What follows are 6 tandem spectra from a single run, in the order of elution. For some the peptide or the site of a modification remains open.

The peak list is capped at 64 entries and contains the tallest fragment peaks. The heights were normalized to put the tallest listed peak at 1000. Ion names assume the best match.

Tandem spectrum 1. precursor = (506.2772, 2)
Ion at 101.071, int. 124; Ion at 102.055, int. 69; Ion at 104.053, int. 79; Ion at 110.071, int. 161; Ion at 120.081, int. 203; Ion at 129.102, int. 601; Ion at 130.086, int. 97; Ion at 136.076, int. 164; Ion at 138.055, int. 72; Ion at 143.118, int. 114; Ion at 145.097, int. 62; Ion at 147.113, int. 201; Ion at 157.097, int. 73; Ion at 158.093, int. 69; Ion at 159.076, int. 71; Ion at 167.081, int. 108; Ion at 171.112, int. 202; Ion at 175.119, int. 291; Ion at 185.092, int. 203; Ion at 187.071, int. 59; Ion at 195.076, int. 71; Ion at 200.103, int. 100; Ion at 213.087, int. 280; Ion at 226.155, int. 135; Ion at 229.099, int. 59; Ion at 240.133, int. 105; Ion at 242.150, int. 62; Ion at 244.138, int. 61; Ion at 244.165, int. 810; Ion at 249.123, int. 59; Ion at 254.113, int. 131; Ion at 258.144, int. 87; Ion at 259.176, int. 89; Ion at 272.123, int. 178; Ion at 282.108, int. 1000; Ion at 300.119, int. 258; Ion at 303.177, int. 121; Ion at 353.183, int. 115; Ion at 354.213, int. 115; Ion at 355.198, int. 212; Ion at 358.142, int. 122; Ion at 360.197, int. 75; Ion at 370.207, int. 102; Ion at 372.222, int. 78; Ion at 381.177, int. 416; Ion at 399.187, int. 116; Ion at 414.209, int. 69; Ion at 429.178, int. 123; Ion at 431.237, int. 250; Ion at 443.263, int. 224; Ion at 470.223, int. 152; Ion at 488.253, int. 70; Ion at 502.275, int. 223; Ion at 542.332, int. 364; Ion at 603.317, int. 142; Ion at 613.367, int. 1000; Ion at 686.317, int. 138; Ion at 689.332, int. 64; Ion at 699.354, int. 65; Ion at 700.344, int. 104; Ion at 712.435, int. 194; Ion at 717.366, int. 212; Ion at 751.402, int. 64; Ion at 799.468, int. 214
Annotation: 147.11 -> y1; 244.17 -> y2; 372.22 -> y3; 443.26 -> y4; 542.33 -> y5; 613.37 -> y6; 712.44 -> y7; 799.47 -> y8; 213.09 -> b2; 300.12 -> b3; 399.19 -> b4; 470.22 -> b5; 129.10 -> y1-H2O; 130.09 -> y1-NH3; 226.16 -> y2-H2O; 354.21 -> y3-H2O; 355.20 -> y3-NH3; 195.08 -> b2-H2O; 282.11 -> b3-H2O; 381.18 -> b4-H2O; 185.09 -> a2; 272.12 -> a3; 143.12 -> internal VA-CO; 171.11 -> internal VA; 200.10 -> internal AQ; 240.13 -> internal SVA-H2O; 242.15 -> internal AVA; 258.14 -> internal SVA; 370.21 -> internal AVAQ; 101.07 -> imm Q
Leading candidate: (+27.99)-SPSVAVAQPK
Assignment confidence: 85%
Chemical formula: C44H74N12O15
Explained intensity: 67%

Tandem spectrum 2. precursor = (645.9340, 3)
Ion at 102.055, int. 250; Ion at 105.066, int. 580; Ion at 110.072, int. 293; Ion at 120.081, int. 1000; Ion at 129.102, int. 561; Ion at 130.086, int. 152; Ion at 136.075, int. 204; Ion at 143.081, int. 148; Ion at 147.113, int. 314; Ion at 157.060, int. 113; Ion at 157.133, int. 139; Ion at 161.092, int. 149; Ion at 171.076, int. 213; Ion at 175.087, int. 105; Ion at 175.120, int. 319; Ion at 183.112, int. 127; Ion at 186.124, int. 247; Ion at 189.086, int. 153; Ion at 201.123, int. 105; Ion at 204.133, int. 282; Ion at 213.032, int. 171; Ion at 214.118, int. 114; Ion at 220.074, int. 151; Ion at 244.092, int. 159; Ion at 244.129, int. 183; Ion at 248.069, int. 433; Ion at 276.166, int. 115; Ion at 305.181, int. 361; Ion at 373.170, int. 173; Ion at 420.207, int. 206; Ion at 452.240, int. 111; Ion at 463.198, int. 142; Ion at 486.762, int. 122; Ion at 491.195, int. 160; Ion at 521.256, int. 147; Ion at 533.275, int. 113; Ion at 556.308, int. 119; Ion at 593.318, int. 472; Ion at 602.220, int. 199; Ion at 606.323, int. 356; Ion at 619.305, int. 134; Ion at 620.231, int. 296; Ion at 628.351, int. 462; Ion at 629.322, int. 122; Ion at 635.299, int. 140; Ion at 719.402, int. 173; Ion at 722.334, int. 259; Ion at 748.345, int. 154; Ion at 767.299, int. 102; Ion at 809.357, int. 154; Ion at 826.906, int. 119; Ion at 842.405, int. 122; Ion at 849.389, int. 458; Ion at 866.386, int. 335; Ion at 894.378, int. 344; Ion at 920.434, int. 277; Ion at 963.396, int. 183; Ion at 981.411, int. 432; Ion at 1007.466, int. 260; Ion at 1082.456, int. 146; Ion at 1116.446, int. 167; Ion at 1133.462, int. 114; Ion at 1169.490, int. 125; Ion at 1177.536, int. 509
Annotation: 147.11 -> y1; 204.13 -> y2; 305.18 -> y3; 420.21 -> y4; 521.26 -> y5; 635.30 -> y6; 722.33 -> y7; 809.36 -> y8; 866.39 -> y9; 981.41 -> y10; 1082.46 -> y11; 1169.49 -> y12; 248.07 -> b2; 491.20 -> b5; 620.23 -> b6; 767.30 -> b7; 129.10 -> y1-H2O; 130.09 -> y1-NH3; 186.12 -> y2-H2O; 963.40 -> y10-H2O; 602.22 -> b6-H2O; 220.07 -> a2; 463.20 -> a5; 244.13 -> internal SGV; 373.17 -> internal SGVE; 102.06 -> imm E; 120.08 -> imm F
Leading candidate: SC(+57.02)SGVEFSTS(+27.99)GSSNTDTGK
Assignment confidence: 75%
Other possibilities: SC(+57.02)SGVEFSTSGS(+27.99)SNTDTGK (prob. 10%)
The site of the modification is ambiguous.

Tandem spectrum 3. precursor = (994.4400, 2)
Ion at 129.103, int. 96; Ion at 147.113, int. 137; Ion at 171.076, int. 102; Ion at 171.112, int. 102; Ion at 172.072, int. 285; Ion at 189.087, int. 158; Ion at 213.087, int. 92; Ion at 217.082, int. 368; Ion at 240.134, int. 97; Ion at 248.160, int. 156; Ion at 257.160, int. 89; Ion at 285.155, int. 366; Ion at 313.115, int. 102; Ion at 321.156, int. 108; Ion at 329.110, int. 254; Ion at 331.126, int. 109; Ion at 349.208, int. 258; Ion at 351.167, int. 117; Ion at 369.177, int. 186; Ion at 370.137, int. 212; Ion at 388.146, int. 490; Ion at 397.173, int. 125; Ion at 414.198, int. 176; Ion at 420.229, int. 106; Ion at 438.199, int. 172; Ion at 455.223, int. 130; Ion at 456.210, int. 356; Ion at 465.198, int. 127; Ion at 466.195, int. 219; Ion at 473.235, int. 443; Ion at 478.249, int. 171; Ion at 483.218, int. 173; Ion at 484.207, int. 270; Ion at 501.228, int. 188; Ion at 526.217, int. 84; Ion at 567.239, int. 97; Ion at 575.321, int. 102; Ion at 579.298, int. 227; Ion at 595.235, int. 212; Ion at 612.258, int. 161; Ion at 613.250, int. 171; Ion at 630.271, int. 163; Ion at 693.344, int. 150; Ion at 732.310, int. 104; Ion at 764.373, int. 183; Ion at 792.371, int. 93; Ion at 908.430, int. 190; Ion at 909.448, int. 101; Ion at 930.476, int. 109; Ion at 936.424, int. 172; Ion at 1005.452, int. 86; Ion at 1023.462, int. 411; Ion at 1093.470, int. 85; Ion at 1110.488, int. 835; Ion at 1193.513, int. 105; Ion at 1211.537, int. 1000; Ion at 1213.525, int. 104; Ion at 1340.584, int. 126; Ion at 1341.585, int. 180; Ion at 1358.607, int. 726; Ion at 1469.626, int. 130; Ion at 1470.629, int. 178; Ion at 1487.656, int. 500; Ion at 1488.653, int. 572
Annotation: 147.11 -> y1; 248.16 -> y2; 349.21 -> y3; 478.25 -> y4; 579.30 -> y5; 693.34 -> y6; 764.37 -> y7; 908.43 -> y9; 1023.46 -> y10; 1110.49 -> y11; 1211.54 -> y12; 1358.61 -> y13; 1487.66 -> y14; 217.08 -> b2; 331.13 -> b3; 388.15 -> b4; 501.23 -> b5; 630.27 -> b6; 129.10 -> y1-H2O; 1005.45 -> y10-H2O; 1093.47 -> y11-NH3; 1340.58 -> y13-H2O; 1341.59 -> y13-NH3; 1469.63 -> y14-H2O; 1470.63 -> y14-NH3; 313.12 -> b3-H2O; 370.14 -> b4-H2O; 483.22 -> b5-H2O; 484.21 -> b5-NH3; 612.26 -> b6-H2O; 613.25 -> b6-NH3; 189.09 -> a2; 473.24 -> a5; 171.11 -> internal GL; 172.07 -> internal NG; 285.16 -> internal NGL; 414.20 -> internal ENGL; 465.20 -> internal EFTS; 1488.65 -> y14 isotope
Leading candidate: SENGLEFTSS(+27.99)GSANTETTK
Assignment confidence: 45%
Other possibilities: SENGLEFTSSGS(+27.99)ANTETTK (prob. 40%)
The site of the modification is ambiguous.

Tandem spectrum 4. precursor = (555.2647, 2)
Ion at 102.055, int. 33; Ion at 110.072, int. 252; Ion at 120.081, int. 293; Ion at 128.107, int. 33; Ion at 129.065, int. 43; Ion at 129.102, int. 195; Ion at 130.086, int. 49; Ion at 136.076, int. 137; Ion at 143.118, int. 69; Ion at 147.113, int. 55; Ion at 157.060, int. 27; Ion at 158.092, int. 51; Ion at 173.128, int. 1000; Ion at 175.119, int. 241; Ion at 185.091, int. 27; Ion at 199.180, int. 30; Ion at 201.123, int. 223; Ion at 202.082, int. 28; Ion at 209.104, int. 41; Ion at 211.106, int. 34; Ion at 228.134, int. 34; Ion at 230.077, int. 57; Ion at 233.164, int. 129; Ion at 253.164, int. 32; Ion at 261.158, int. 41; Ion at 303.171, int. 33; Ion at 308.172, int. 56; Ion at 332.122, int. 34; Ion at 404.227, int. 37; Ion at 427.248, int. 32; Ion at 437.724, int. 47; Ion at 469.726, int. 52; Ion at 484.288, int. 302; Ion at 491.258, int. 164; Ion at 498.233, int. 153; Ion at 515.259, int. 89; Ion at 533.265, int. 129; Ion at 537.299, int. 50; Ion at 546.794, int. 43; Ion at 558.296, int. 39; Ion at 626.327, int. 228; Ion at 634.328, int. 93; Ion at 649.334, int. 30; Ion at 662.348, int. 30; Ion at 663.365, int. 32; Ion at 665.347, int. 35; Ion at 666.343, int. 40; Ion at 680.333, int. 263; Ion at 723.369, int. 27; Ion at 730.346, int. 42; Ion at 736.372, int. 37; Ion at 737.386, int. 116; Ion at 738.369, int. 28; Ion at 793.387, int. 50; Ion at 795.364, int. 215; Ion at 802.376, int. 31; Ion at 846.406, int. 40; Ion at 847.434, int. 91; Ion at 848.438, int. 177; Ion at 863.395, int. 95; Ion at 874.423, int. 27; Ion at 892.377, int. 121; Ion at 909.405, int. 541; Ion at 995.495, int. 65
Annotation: 175.12 -> y1; 404.23 -> y3; 533.27 -> y4; 680.33 -> y5; 795.36 -> y6; 909.41 -> y7; 201.12 -> b2; 158.09 -> y1-NH3; 515.26 -> y4-H2O; 892.38 -> y7-NH3; 173.13 -> a2; 202.08 -> internal ND-CO; 228.13 -> internal LN; 230.08 -> internal ND; 120.08 -> imm F
Leading candidate: SLNDFT(+27.99)TQR
Assignment confidence: 80%
Other possibilities: SLNDFTT(+27.99)QR (prob. 5%)
The site of the modification is ambiguous.

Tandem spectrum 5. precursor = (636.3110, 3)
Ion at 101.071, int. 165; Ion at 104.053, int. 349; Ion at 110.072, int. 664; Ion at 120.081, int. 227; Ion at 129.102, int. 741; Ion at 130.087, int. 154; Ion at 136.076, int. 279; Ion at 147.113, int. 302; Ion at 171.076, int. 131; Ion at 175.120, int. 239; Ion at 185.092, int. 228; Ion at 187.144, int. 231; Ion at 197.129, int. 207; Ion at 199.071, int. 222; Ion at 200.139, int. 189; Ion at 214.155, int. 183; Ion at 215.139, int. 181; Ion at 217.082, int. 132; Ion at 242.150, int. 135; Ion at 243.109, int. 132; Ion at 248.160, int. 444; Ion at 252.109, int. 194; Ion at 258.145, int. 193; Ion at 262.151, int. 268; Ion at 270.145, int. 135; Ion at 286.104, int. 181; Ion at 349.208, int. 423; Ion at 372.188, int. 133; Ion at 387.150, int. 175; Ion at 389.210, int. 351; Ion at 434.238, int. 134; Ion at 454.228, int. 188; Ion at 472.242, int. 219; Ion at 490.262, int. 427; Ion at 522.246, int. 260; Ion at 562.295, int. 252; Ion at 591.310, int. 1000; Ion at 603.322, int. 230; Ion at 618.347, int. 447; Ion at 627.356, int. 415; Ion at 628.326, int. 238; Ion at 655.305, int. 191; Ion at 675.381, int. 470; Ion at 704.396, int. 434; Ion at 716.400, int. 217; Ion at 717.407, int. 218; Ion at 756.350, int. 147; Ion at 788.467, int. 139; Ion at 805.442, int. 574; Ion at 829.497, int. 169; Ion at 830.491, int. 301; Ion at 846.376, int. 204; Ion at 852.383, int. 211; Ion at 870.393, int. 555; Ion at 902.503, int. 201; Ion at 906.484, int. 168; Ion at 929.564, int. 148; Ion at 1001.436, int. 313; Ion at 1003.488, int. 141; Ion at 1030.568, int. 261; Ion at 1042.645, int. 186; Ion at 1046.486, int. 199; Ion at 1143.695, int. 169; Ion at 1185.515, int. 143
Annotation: 147.11 -> y1; 490.26 -> y4; 591.31 -> y5; 704.40 -> y6; 805.44 -> y7; 906.48 -> y8; 217.08 -> b2; 655.31 -> b6; 756.35 -> b7; 870.39 -> b8; 1001.44 -> b9; 129.10 -> y1-H2O; 130.09 -> y1-NH3; 258.15 -> y2-NH3; 372.19 -> y3-NH3; 199.07 -> b2-H2O; 286.10 -> b3-H2O; 387.15 -> b4-H2O; 852.38 -> b8-H2O; 1185.52 -> b11-H2O; 187.14 -> internal TL-CO; 197.13 -> internal TL-H2O; 215.14 -> internal TL; 243.11 -> internal NQ; 101.07 -> imm Q; 104.05 -> imm M; 110.07 -> imm H
Leading candidate: (+27.99)-STSTLHTNMTTLTTNQK
Assignment confidence: 55%
Other possibilities: S(+27.99)TSTLHTNMTTLTTNQK (prob. 20%); ST(+27.99)STLHTNMTTLTTNQK (prob. 10%)
The site of the modification is ambiguous.

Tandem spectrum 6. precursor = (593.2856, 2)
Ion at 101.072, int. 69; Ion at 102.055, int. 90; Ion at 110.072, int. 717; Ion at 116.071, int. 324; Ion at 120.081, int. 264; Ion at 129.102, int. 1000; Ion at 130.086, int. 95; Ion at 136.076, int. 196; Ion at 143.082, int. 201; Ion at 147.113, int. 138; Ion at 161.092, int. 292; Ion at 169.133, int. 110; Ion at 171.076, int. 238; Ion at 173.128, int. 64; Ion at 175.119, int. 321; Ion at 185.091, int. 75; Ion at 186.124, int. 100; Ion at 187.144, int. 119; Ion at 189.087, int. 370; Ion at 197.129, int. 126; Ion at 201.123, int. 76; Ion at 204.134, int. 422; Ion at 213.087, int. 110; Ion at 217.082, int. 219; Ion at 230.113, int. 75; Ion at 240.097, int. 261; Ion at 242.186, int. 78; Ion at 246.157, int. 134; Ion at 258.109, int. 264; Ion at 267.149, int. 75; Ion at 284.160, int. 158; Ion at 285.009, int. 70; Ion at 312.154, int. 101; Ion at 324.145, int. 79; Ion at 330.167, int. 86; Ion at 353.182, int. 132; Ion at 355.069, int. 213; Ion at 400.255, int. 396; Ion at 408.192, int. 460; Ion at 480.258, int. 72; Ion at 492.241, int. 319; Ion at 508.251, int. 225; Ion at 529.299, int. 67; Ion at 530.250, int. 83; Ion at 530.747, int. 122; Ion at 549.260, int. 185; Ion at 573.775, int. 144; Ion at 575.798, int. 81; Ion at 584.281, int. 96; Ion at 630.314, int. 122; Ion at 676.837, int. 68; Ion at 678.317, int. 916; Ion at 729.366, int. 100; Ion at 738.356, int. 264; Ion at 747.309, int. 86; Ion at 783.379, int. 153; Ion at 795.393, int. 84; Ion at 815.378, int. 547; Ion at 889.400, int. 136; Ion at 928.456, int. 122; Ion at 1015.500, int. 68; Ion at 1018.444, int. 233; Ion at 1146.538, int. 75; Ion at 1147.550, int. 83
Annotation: 175.12 -> y1; 492.24 -> y4; 678.32 -> y5; 815.38 -> y6; 408.19 -> y6(2+); 928.46 -> y7; 1015.50 -> y8; 171.08 -> b2; 258.11 -> b3; 508.25 -> b5; 240.10 -> b3-H2O; 353.18 -> b4-H2O; 143.08 -> a2; 230.11 -> a3; 480.26 -> a5; 584.28 -> prec-H2O(2+); 102.06 -> imm E; 110.07 -> imm H
Leading candidate: (+27.99)-AASLHWTSER
Assignment confidence: 80%

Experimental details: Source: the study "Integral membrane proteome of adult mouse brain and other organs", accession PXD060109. The specimen is from Mus musculus. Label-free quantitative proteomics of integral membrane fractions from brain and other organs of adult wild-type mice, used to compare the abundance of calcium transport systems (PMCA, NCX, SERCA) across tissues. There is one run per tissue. Sample details: genotype: wild type; material: heart; extract: integral membrane fraction (carbonate-extracted); time: adult. Proteins were digested with trypsin.